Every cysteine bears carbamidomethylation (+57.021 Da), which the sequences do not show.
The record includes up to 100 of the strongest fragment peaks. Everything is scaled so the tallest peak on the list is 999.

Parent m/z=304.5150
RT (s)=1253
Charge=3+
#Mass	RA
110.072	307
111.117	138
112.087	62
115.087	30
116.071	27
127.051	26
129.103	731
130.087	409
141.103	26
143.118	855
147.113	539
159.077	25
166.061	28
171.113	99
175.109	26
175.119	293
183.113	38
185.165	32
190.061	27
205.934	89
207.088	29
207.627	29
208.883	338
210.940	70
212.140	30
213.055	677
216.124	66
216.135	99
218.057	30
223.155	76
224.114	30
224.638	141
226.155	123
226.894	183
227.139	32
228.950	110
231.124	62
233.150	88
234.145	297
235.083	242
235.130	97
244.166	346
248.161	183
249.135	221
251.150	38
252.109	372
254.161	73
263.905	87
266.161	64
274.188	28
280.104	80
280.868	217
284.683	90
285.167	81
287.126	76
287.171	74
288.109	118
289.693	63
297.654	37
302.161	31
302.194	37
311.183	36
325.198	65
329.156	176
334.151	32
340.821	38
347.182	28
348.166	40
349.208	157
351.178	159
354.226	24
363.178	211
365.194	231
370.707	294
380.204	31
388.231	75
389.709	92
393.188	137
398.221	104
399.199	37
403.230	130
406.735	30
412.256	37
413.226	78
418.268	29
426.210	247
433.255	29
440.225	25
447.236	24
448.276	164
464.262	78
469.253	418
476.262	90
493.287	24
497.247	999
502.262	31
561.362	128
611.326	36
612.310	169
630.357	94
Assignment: VNHIVTTK
Estimated probability: 99%
Formula: C40H70N12O12
Mass error: -0.5 ppm
Matched intensity: 22%
Taxon: Homo sapiens
Neutral mass: 910.523 Da
Peaks accounted for: 110.07 imm(H), 116.07 y2-NH3++, 129.10 y1-H2O, 130.09 y1-NH3, 147.11 y1, 175.11 y3++, 248.16 y2, 334.15 b3-NH3, 349.21 y3, 351.18 b3, 398.22 y7-NH3++, 406.74 y7++, 447.24 b4-NH3, 448.28 y4, 464.26 b4, 561.36 y5

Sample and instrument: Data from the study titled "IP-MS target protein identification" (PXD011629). Sample details: material: SDS-PAGE gel band of immunoprecipitate; treatment: immunoprecipitation with monoclonal antibody; extract: antibody pull-down, in-gel digest. Protein digestion was performed with trypsin. Frag. method: HCD.